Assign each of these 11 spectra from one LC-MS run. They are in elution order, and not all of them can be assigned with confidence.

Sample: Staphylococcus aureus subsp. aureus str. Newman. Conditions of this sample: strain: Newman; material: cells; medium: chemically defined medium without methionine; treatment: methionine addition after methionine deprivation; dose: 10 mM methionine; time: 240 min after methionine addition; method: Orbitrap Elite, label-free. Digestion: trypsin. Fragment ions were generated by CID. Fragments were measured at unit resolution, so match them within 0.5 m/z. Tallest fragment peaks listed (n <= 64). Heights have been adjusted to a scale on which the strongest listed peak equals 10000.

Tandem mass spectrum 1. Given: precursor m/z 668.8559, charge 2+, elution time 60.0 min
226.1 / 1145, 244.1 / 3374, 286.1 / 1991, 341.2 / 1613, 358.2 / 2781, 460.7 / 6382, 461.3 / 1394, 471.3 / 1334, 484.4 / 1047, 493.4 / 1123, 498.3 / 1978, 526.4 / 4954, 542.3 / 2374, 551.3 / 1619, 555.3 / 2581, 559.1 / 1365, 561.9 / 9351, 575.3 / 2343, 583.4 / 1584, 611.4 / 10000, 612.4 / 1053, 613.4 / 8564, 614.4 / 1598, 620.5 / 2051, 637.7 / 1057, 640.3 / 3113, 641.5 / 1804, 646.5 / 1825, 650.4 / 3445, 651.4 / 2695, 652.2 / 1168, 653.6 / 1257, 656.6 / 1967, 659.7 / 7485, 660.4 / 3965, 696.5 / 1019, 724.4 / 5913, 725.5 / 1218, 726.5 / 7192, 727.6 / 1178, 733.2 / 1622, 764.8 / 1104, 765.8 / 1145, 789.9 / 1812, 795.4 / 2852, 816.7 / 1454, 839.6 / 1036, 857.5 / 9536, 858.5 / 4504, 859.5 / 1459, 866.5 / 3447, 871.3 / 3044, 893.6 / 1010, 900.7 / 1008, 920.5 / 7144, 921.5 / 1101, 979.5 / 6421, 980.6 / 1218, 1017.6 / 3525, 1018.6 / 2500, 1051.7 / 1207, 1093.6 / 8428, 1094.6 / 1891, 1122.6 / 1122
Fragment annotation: 244.1 y2 | 358.2 y3 | 471.3 y4 | 542.3 y5 | 613.4 y6 | 726.5 y7 | 920.5 y8 | 460.7 y8++ | 1051.7 y9 | 526.4 y9++ | 1122.6 y10 | 561.9 y10++ | 286.1 b3 | 724.4 b6 | 795.4 b7 | 866.5 b8 | 979.5 b9 | 1093.6 b10 | 226.1 y2-H2O | 341.2 y3-NH3 | 583.4 a5 | 611.4 b5 or y11++ | 659.7 precursor-H2O++ | 614.4 y6 isotope | 725.5 b6 isotope | 727.6 y7 isotope | 921.5 y8 isotope | 980.6 b9 isotope | 1094.6 b10 isotope
Top hit: DVAMH[Carbamidomethyl]IAAINPK, 75%

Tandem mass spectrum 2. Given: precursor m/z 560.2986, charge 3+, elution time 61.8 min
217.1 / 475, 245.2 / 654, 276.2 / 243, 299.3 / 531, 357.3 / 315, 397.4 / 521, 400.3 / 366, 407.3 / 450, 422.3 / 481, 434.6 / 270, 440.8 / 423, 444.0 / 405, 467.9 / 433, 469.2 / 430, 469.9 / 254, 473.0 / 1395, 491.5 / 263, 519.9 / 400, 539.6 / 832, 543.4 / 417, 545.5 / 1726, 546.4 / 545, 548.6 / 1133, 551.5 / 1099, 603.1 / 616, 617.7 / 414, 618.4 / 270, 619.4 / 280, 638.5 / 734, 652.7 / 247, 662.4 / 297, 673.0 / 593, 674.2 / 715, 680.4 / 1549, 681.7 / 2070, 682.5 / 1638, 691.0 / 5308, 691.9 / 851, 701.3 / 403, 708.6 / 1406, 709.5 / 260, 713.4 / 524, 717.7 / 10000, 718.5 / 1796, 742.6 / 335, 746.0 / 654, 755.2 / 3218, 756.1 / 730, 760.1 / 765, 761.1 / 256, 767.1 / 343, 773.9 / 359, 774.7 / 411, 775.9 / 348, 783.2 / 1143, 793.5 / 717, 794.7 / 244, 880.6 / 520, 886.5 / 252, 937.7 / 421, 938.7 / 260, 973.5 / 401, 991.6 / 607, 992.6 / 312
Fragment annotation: 422.3 y3 | 551.5 y4 | 680.4 y5 | 793.5 y6 | 397.4 y6++ | 880.6 y7 | 440.8 y7++ | 691.0 y11++ | 755.2 y12++ | 299.3 b2 | 742.6 b5 | 886.5 b7 | 444.0 b7++ | 767.1 b12++ | 662.4 y5-H2O
Top hit: [Carbamidomethyl]-IKEQWGSLEEFKK, 55%; IK[Carbamidomethyl]EQWGSLEEFKK, 20%

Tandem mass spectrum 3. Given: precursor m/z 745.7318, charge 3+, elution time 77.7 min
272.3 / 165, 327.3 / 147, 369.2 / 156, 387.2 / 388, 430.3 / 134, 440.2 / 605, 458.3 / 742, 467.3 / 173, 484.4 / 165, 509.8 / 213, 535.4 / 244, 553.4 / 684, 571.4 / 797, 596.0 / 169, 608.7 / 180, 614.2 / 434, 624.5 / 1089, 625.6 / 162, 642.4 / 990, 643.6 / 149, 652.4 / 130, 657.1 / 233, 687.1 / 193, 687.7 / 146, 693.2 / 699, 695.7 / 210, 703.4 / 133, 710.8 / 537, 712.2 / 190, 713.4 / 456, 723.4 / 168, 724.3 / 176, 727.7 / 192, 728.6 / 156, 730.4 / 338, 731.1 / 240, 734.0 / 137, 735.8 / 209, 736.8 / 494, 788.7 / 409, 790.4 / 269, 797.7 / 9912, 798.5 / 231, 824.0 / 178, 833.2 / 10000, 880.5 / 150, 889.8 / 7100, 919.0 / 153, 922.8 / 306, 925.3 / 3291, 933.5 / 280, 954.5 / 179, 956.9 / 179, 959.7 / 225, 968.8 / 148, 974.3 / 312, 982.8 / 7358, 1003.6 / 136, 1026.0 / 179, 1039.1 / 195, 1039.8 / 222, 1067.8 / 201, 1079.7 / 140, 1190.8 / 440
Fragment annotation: 535.4 y9++ | 657.1 y12++ | 713.4 y13++ | 797.7 y15++ | 833.2 y16++ | 889.8 y17++ | 925.3 y18++ | 982.8 y19++ | 693.2 y20+++ | 387.2 b4 | 458.3 b5 | 571.4 b6 | 642.4 b7 | 440.2 b5-H2O | 553.4 b6-H2O | 624.5 b7-H2O | 625.6 b7-H2O isotope | 643.6 b7 isotope
Top hit: TGIDALAPALGSVHGPYK[Carbamidomethyl]GEPK, 35%; TGIDALAPALGSVH[Carbamidomethyl]GPYKGEPK, 25%; TGIDALAPALGSVHGPYKGE[Carbamidomethyl]PK, 10%

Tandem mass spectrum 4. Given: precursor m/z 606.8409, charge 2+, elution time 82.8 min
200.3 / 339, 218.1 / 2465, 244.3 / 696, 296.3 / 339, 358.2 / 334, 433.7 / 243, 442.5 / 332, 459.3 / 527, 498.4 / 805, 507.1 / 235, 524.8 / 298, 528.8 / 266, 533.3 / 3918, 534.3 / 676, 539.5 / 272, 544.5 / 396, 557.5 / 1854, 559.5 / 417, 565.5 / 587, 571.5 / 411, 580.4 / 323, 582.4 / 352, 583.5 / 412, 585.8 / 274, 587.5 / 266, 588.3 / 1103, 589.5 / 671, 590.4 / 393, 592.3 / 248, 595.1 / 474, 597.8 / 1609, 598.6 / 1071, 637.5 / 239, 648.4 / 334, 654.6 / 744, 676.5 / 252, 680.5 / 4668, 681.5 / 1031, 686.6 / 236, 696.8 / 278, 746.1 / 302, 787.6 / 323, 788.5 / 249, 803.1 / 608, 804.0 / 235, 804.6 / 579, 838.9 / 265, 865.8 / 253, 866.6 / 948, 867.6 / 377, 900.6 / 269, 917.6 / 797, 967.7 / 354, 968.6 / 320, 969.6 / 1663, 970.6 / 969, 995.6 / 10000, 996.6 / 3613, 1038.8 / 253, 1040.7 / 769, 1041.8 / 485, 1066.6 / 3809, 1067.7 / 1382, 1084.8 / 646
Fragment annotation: 218.1 y2 | 533.3 y4 | 648.4 y5 | 804.6 y6 | 917.6 y7 | 459.3 y7++ | 296.3 b3 | 565.5 b5 | 680.5 b6 | 866.6 b7 | 995.6 b8 | 498.4 b8++ | 1066.6 b9 | 200.3 y2-H2O | 900.6 y7-NH3 | 597.8 precursor-H2O++ | 534.3 y4 isotope | 681.5 b6 isotope | 867.6 b7 isotope | 996.6 b8 isotope | 1067.7 b9 isotope
Top hit: [Delta:H(2)C(2)]-VGIIRDWEAK, 60%

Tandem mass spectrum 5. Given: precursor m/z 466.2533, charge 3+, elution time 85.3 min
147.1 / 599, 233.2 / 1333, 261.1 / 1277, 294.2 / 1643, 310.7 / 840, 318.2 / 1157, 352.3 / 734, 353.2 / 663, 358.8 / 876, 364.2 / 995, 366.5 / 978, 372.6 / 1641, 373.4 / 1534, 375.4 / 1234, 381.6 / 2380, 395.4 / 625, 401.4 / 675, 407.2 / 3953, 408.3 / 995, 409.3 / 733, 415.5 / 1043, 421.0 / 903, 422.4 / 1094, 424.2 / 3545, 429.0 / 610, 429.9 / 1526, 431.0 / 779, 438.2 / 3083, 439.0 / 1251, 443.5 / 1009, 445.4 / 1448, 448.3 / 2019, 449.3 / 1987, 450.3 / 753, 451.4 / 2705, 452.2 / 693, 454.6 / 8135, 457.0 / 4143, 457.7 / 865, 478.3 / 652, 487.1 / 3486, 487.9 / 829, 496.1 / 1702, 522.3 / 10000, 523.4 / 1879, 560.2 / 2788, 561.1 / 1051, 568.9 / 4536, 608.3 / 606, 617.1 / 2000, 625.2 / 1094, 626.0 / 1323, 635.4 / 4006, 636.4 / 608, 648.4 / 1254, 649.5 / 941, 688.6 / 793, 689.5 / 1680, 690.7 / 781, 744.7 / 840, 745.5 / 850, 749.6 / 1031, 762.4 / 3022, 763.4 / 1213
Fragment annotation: 147.1 y1 | 294.2 y2 | 407.2 y3 | 522.3 y4 | 635.4 y5 | 318.2 y5++ | 375.4 y6++ | 568.9 y10++ | 261.1 b2 | 648.4 b6 | 762.4 b7 | 381.6 b7++ | 438.2 b8++ | 626.0 b11++ | 233.2 a2 | 408.3 y3 isotope | 523.4 y4 isotope | 636.4 y5 isotope | 763.4 b7 isotope
Top hit: FLKN[Deamidated]GSNLDLFK, 95%

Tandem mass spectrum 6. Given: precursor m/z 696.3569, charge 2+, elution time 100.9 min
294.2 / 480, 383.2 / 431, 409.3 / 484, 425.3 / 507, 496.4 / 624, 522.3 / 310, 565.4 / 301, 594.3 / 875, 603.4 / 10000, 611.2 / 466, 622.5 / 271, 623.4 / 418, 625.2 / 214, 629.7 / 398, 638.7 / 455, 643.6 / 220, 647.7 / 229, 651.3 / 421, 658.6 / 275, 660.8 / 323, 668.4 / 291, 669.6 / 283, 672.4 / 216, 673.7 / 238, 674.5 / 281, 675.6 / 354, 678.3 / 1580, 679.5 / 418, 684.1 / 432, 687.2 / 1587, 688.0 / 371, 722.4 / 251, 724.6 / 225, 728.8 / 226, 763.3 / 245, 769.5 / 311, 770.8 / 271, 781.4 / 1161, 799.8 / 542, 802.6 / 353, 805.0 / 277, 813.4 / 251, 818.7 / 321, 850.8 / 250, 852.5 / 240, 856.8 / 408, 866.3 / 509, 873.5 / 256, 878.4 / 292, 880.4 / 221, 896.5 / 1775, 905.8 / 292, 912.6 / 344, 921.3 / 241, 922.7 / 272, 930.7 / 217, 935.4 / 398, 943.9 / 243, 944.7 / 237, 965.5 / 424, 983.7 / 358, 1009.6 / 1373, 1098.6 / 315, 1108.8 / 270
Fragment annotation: 294.2 y2 | 409.3 y3 | 522.3 y4 | 623.4 y5 | 781.4 y7 | 896.5 y8 | 1009.6 y9 | 603.4 y11++ | 383.2 b4 | 496.4 b5 | 668.4 b7 | 769.5 b8 | 1098.6 b11 | 594.3 b6-NH3 | 651.3 b7-NH3 | 852.5 b9-H2O | 965.5 b10-H2O | 687.2 precursor-H2O++
Top hit: DAPVLN[Deamidated]GTTIDFK, 99%

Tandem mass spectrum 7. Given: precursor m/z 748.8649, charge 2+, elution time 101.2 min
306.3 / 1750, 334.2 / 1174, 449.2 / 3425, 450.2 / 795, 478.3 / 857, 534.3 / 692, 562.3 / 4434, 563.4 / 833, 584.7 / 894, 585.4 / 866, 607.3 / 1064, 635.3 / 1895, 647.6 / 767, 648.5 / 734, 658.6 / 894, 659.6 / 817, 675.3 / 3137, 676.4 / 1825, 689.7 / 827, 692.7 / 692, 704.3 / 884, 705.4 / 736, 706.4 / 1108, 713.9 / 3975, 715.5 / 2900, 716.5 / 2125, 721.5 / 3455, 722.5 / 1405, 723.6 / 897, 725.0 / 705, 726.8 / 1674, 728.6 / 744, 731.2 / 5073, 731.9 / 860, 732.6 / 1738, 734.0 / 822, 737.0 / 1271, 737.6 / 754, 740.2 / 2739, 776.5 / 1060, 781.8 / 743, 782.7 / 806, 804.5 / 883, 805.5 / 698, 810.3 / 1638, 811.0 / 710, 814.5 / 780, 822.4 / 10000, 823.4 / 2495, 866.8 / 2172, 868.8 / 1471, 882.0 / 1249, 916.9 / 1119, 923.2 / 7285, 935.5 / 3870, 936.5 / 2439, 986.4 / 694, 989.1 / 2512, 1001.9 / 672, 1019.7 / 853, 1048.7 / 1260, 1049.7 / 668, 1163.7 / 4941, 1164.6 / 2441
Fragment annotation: 478.3 y4 | 607.3 y5 | 721.5 y6 | 822.4 y7 | 935.5 y8 | 1048.7 y9 | 1163.7 y10 | 334.2 b2 | 449.2 b3 | 562.3 b4 | 675.3 b5 | 776.5 b6 | 1019.7 b8 | 704.3 y6-NH3 | 306.3 a2 | 534.3 a4 | 647.6 a5 | 740.2 precursor-H2O++ | 450.2 b3 isotope | 563.4 b4 isotope | 676.4 b5 isotope | 722.5 y6 isotope | 823.4 y7 isotope | 936.5 y8 isotope | 1049.7 y9 isotope | 1164.6 y10 isotope
Top hit: [Carbamidomethyl]-YLDLITNEDSTR, 70%

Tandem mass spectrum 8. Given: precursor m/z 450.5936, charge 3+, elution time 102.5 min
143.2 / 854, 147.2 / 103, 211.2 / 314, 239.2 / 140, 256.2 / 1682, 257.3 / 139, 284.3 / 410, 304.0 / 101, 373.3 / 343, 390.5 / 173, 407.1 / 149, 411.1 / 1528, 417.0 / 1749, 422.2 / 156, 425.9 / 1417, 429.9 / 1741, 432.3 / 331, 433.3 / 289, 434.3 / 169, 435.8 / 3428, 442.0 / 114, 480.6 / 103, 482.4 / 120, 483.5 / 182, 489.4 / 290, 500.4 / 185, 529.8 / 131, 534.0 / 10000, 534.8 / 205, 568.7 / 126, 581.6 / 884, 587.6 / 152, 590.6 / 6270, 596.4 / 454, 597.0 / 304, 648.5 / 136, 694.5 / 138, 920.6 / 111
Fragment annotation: 373.3 y3 | 425.9 y7++ | 534.0 y9++ | 590.6 y10++ | 284.3 b2 | 489.4 b8++ | 417.0 y7-H2O++ | 581.6 y10-H2O++ | 143.2 a1 | 256.2 a2
Top hit: [Carbamidomethyl]-LLTDAYKDLLK, 85%

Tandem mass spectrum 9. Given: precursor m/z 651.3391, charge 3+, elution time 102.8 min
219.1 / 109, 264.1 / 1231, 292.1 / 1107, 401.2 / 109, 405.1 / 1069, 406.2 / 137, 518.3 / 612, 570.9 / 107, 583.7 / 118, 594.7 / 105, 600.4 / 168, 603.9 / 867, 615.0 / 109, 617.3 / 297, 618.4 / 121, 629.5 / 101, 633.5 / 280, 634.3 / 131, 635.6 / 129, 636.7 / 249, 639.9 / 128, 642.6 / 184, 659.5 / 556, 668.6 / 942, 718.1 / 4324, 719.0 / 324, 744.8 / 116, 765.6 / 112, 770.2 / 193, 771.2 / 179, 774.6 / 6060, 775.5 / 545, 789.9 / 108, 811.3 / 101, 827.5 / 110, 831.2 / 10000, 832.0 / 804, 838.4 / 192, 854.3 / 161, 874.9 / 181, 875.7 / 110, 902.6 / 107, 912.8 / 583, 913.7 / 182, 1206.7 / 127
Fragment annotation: 633.5 y5 | 603.9 y10++ | 668.6 y11++ | 774.6 y13++ | 831.2 y14++ | 912.8 y15++ | 292.1 b2 | 405.1 b3 | 617.3 b5 | 659.5 y11-H2O++ | 264.1 a2 | 718.1 y12++ or b12++ | 406.2 b3 isotope | 618.4 b5 isotope | 634.3 y5 isotope
Top hit: [Carbamidomethyl]-AYLLVEPDLTFDKNEK, 35%

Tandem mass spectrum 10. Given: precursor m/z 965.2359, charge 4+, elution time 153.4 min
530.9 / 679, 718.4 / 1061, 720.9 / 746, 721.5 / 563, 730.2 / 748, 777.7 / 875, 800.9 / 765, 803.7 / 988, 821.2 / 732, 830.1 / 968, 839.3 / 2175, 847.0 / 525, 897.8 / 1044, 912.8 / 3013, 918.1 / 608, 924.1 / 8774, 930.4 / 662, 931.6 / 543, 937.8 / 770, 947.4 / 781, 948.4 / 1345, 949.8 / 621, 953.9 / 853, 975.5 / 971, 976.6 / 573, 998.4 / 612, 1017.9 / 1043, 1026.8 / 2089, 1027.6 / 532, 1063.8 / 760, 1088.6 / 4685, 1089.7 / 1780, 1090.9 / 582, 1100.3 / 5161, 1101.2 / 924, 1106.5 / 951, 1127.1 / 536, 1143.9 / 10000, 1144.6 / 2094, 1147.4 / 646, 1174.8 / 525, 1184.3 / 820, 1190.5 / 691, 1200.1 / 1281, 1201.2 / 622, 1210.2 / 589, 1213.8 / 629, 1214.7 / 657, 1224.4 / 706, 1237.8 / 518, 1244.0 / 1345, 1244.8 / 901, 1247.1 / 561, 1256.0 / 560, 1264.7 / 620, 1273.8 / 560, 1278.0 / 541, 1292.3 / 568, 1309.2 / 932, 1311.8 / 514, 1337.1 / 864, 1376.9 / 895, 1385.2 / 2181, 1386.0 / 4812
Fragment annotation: 803.7 y14++ | 839.3 y15++ | 912.8 y16++ | 1026.8 y18++ | 1100.3 y19++ | 1143.9 y20++ | 1244.0 y22++ | 1337.1 y24++ | 1385.2 y25++ | 924.1 y25+++ | 718.4 b7 | 975.5 b9 | 1088.6 b10 | 830.1 b16++ | 1184.3 b22++ | 1017.9 b19++ or y18-H2O++ | 1200.1 y21++ or b33+++ | 976.6 b9 isotope | 1089.7 b10 isotope
Top hit: AFAEEAVKEIPDASISFEVFADDLETMEKEAAILK at M+1, 90%

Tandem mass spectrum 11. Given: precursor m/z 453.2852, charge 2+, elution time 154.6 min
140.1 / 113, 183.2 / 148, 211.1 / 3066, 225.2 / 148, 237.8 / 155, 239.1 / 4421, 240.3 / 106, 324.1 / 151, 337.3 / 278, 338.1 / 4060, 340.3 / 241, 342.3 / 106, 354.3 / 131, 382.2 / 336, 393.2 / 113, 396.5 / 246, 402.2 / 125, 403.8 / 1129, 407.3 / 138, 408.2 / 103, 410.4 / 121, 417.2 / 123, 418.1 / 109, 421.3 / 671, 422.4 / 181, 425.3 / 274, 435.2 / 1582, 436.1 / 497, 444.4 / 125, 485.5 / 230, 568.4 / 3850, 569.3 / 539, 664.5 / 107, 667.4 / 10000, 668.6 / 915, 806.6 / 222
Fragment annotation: 421.3 y3 | 568.4 y4 | 667.4 y5 | 239.1 b2 | 338.1 b3 | 485.5 b4 | 211.1 a2 | 422.4 y3 isotope | 569.3 y4 isotope | 668.6 y5 isotope
Top hit: [Delta:H(2)C(2)]-VLVFFVR, 65%